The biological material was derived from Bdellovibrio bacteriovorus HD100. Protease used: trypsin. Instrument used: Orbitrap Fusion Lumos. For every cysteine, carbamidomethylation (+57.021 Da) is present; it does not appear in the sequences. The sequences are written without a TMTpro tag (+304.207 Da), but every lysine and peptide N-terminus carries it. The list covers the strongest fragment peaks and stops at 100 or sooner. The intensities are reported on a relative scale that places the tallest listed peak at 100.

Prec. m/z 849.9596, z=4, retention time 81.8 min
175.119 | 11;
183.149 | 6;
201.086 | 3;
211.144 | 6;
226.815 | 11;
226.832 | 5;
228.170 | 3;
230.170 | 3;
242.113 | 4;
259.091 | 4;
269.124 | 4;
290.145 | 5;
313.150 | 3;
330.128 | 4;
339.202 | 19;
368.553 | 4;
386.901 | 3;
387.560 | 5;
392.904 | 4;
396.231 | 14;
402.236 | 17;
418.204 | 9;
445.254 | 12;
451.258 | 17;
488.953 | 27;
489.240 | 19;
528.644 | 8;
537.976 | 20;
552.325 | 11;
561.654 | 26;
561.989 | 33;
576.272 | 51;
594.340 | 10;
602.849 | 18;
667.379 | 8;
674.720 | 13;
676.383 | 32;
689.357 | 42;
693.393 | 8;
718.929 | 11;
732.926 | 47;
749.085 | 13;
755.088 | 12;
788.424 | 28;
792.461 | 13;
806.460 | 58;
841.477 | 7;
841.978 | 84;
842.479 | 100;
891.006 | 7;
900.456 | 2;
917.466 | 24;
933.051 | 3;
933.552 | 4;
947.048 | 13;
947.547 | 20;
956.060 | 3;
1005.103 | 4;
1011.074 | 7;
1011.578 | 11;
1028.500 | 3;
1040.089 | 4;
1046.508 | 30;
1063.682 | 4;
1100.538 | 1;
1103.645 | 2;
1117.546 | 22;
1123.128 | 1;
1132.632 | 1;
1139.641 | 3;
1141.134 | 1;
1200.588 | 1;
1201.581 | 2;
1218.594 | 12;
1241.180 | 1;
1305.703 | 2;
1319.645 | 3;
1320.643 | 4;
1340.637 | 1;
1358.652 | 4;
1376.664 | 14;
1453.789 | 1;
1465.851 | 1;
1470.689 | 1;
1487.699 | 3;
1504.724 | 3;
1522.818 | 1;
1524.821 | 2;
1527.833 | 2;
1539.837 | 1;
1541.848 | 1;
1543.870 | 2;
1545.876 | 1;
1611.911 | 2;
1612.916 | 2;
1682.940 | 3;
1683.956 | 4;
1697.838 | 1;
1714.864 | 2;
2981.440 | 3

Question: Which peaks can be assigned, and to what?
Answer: y1 = 175.119 | int. PL-CO = 183.149 | int. AE = 201.086 | int. PL = 211.144 | int. EE = 259.091 | y2 = 290.145 | int. AEE = 330.128 | int. PLQ = 339.202 | b4+++ = 368.553 | b5+++ = 402.236 | y3 = 418.204 | b6+++ = 451.258 | b7+++ = 488.953 | y4 = 489.240 | b8+++ = 537.976 | b4++ = 552.325 | b9+++ = 561.654 | b9+++ isotope = 561.989 | y5 = 576.272 | b5-NH3++ = 594.340 | b5++ = 602.849 | b6-H2O++ = 667.379 | b6++ = 676.383 | y6 = 689.357 | b13+++ = 693.393 | b7++ = 732.926 | y7 = 788.424 | b8++ = 806.460 | b9++ = 841.978 | b9++ isotope = 842.479 | y8 = 917.466 | b11++ = 947.048 | b11++ isotope = 947.547 | b12++ = 1011.074 | b12++ isotope = 1011.578 | y9-H2O = 1028.500 | y9 = 1046.508 | b4 = 1103.645 | y10 = 1117.546 | y11-H2O = 1200.588 | y11 = 1218.594 | y12 = 1319.645 | y12 isotope = 1320.643 | y13-H2O = 1358.652 | y13 = 1376.664 | y14-NH3 = 1487.699 | y14 = 1504.724 | b8 = 1611.911 | b8 isotope = 1612.916 | b9 = 1682.940 | b9 isotope = 1683.956 | y16-NH3 = 1697.838 | y16 = 1714.864

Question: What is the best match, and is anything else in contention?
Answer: DKNHTFLFAPLQGTTAEEVLSAQDR
ID confidence: 99%

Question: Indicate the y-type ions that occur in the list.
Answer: y1, y2, y3, y4, y5, y6, y7, y8, y9, y10, y11, y12, y13, y14 and y16.